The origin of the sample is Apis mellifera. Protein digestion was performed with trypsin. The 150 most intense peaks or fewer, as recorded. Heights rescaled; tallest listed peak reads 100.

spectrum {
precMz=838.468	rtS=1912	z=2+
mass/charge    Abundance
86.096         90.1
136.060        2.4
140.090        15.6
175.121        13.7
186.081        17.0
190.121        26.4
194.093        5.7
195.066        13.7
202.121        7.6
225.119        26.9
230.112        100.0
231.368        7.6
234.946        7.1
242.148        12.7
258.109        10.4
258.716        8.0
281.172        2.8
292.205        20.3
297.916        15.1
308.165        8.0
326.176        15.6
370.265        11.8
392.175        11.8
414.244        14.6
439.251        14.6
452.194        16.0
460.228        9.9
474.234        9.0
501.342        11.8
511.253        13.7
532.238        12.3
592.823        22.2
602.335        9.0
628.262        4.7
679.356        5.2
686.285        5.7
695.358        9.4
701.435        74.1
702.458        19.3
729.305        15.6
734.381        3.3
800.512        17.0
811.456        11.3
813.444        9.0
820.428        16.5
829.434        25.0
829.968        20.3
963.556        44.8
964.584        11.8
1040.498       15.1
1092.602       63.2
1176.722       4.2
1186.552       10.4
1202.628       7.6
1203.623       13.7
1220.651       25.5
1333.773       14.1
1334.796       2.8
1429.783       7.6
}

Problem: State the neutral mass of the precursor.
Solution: That works out to 1674.921 Da: (m/z − 1.00728) × 2.

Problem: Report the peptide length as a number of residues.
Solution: It has 14 residues.

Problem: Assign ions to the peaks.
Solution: 86.096 = immonium L/I, 175.121 = y1, 202.121 = a2, 230.112 = b2, 242.148 = internal LQ, 258.109 = internal QE, 326.176 = b3-NH3, 439.251 = b4-NH3, 602.335 = y10-NH3^2, 695.358 = b6-H2O, 701.435 = y6, 800.512 = y7, 829.968 = parent-NH3^2, 963.556 = y8, 1092.602 = y9, 1202.628 = y10-H2O, 1203.623 = y10-NH3, 1220.651 = y10, 1333.773 = y11, 1334.796 = y11 isotope, 1429.783 = y12-NH3

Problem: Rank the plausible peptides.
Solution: QTLLQEYVSNIVIR (0.99)

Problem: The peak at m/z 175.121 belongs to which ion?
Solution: The ion y1 gives the peak at m/z 175.121; it corresponds to the last residue (R), charge 1+.

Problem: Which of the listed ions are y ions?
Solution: y1, y6, y7, y8, y9, y10 and y11.